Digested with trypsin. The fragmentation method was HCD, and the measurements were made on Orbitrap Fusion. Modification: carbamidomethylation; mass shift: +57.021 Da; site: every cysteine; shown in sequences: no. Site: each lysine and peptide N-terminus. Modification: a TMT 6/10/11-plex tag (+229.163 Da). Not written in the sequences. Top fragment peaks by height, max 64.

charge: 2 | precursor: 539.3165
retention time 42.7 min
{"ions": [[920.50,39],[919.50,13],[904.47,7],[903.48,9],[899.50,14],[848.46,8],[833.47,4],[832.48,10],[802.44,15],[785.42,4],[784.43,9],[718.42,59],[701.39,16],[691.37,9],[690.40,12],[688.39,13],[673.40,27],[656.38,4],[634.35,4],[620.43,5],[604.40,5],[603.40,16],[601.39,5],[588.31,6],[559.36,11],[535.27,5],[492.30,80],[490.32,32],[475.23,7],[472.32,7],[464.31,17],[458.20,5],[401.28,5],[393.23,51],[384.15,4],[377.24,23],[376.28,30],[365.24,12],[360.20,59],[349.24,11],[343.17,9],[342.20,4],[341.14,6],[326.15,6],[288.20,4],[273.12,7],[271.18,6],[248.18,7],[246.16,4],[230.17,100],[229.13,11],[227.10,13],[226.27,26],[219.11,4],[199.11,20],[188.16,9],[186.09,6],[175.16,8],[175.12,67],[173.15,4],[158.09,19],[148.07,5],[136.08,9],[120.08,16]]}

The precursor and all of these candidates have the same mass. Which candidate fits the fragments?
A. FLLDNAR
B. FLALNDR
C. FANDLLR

A, FLLDNAR.

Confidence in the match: 0.99
Assigned peaks: 230.17 = intact tag, 175.12 = y1, 360.20 = y3, 490.32 = b2, 377.24 = b1, 158.09 = y1-NH3, 120.08 = imm(F), 603.40 = b3, 701.39 = y6, 229.13 = y2-NH3, 349.24 = a1, 343.17 = y3-NH3, 475.23 = y4, 588.31 = y5, 458.20 = y4-NH3, 342.20 = internal-LLD, 246.16 = y2